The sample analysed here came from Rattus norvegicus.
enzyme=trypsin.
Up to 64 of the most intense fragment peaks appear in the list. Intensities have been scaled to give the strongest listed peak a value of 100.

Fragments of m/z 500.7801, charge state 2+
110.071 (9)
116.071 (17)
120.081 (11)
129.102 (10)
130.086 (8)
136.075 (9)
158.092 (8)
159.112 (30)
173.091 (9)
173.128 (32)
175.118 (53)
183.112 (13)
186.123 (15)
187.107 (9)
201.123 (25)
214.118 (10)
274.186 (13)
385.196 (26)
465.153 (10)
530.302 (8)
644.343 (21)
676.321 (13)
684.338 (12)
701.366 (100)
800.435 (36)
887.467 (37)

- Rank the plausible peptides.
  LSVGNQQVR
P(correct): 99%

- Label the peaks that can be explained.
  175.118 [y1]; 274.186 [y2]; 530.302 [y4]; 644.343 [y5]; 701.366 [y6]; 800.435 [y7]; 887.467 [y8]; 201.123 [b2]; 158.092 [y1-NH3]; 684.338 [y6-NH3]; 183.112 [b2-H2O]; 173.128 [a2]; 159.112 [int(SV-CO)]; 187.107 [int(SV)]

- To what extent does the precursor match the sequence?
  theoretical_mz=500.7803; error=-0.5 ppm.